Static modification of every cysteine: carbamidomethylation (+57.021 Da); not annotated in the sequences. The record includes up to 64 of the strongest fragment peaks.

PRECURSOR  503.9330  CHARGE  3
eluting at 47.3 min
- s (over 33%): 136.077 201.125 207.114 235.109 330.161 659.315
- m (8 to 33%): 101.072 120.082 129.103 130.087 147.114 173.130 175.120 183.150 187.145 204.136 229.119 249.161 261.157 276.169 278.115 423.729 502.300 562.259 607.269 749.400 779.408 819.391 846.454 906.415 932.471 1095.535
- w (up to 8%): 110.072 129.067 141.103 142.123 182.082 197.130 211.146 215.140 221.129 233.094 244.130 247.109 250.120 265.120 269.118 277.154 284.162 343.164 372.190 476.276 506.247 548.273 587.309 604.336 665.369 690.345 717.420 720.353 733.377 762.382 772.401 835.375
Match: ITSIYLEKDQDGK - very strong, 99%
Protein: Polyadenylate-binding protein, cytoplasmic and nuclear (PAB1, Q5AI15)
Taxon: Candida albicans
Measured neutral mass: 1508.777 Da
Order not fixed by the main ion series: I1-T2, S3-I4, K8-D11
Peak identities: 101.07 imm Q | 129.10 y1-H2O | 130.09 y1-NH3 | 136.08 imm Y | 147.11 y1 | 187.15 a2 | 197.13 b2-H2O | 204.14 y2 | 215.14 b2 | 284.16 b3-H2O | 372.19 internal-KDQ | 548.27 y9++ | 587.31 b10-H2O++ | 690.35 y6 | 819.39 y7 | 932.47 y8 | 1095.54 y9

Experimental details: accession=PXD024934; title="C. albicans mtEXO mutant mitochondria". The specimen is from Candida albicans. Conditions of this sample: material: isolated mitochondria; extract: FASP trypsin digest. Proteolysis: trypsin. MS2 spectra: HCD, acquired on LTQ Orbitrap Elite.